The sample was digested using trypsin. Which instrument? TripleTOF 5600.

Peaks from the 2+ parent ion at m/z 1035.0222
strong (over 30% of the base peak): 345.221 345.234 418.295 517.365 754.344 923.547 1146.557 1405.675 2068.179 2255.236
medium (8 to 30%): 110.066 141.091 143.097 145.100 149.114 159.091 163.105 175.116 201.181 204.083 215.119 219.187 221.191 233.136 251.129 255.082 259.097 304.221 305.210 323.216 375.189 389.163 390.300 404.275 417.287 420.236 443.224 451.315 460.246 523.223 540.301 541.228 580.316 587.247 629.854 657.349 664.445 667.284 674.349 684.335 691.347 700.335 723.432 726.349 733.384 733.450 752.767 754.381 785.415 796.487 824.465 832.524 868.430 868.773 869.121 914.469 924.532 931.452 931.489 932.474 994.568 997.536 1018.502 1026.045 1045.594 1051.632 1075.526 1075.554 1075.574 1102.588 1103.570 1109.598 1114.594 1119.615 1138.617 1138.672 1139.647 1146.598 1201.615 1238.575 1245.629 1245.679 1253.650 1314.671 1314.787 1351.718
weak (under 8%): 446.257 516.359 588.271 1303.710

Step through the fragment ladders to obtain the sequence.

With m/z 1035.0222 and charge 2+, the precursor has a neutral mass of 2068.030 Da.

For the y series, read from the C-terminus and start from water plus a proton (19.018):
y1 175.116: +156.098 = R
y3 345.221: +170.105 = a gap that fits A + V, or G + L/I (order open)
y4 460.246: +115.025 = D
y? 931.452: +471.206 = a gap of unknown composition
y? 1018.502: +87.050 = S
y? 1075.526: +57.024 = G
y? 1146.557: +71.031 = A
y? 1245.629: +99.072 = V
y? 1405.675: +160.046 = C(+57.02)
Between the last y ion and the whole peptide (MH+): 663.36 = a gap of unknown composition

b series, read from the N-terminus, starting from a proton (1.007):
b1 418.295: +417.288 = L/I with the terminal +304.21
b2 517.365: +99.070 = V
b3 664.445: +147.080 = F
b4 824.465: +160.020 = C(+57.02)
b5 923.547: +99.082 = V
b6 994.568: +71.021 = A
b8 1138.617: +144.049 = a gap that fits G + S (order open)

Result: [iTRAQ8plex]-LVFC[Carbamidomethyl]VAGS[471.206 Da]D[170.105 Da]R, incomplete where a mass is shown. Leu and Ile weigh the same, so both are written L.

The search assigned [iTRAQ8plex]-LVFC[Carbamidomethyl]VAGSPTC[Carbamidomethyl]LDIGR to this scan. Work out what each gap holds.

Gap 471.206 -> PTC[Carbamidomethyl]L (471.215)
Gap 170.105 -> IG (170.106)
The peptide's calculated mass is 2068.075 Da.

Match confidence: 99%
Marked peaks: [(175.116, "y1"), (305.210, "tag ion"), (345.221, "y3"), (390.300, "a1"), (418.295, "b1"), (443.224, "y4-NH3"), (460.246, "y4"), (517.365, "b2"), (587.247, "int. PTC[Carbamidomethyl]LD"), (664.445, "b3"), (700.335, "int. PTC[Carbamidomethyl]LDI"), (824.465, "b4"), (923.547, "b5"), (931.452, "y8"), (994.568, "b6"), (1018.502, "y9"), (1026.045, "p-H2O++"), (1075.526, "y10"), (1138.617, "b8"), (1146.557, "y11"), (1245.629, "y12"), (1405.675, "y13")]